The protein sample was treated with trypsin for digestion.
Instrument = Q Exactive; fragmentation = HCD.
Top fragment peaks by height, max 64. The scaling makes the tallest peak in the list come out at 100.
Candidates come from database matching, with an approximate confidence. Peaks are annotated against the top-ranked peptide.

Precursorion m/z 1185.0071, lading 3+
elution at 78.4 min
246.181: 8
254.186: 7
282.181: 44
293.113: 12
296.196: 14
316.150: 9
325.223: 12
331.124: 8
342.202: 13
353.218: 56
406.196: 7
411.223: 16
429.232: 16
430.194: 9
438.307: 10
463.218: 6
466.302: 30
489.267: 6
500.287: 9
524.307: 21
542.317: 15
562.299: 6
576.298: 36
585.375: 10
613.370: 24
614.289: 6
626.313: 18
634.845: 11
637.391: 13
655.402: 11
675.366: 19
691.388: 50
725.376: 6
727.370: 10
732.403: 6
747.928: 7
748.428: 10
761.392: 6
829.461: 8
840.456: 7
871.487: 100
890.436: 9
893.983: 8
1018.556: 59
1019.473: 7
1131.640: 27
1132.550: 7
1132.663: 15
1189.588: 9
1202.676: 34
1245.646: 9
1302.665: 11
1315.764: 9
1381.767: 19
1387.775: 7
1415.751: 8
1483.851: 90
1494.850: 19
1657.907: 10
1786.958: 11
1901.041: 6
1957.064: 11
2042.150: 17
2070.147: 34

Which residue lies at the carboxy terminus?
Lysine (K)

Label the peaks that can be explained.
246.181 = y2 +VK; 489.267 = y4 +QD; 576.298 = y5 +S; 675.366 = y6 +V; 871.487 = y8 +PV; 1018.556 = y9 +F; 1131.640 = y10 +L; 1202.676 = y11 +A; 1315.764 = y12 +I; 1483.851 = y14 +PA; 429.232 = b4; 542.317 = b5 +L; 655.402 = b6 +L; 1381.767 = b12; 691.388 = b12²⁺; 1494.850 = b13 +L; 747.928 = b13²⁺; 1657.907 = b14 +Y; 829.461 = b14²⁺; 1786.958 = b15 +E; 893.983 = b15²⁺; 1957.064 = b17 +LG; 2070.147 = b18 +I; 296.196 = b3-H2O; 411.223 = b4-H2O; 524.307 = b5-H2O; 637.391 = b6-H2O; 2042.150 = a18; 282.181 = internal-IPA; 293.113 = internal-YE; 316.150 = internal-SID; 331.124 = internal-SQD; 342.202 = internal-IDL; 353.218 = internal-PAIA; 406.196 = internal-LYE; 430.194 = internal-VSQD; 463.218 = internal-YELG; 466.302 = internal-PAIAL; 562.299 = internal-RLYE; 613.370 = internal-PAIALF; 626.313 = internal-PVVSQD; 748.428 = b13²⁺ M+1

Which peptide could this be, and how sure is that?
LSIDLLLEEAQRLYELGIPAIALFPVVSQDVK 99%

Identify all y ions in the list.
y2, y4, y5, y6, y8, y9, y10, y11, y12 and y14.

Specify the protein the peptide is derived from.
Delta-aminolevulinic acid dehydratase (hemB, B6EHB2), residues 62 to 93.

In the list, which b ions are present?
b4, b5, b6, b12, b13, b14, b15, b17 and b18.

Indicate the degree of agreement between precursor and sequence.
The error is +3.9 ppm relative to the theoretical m/z of 1185.0024.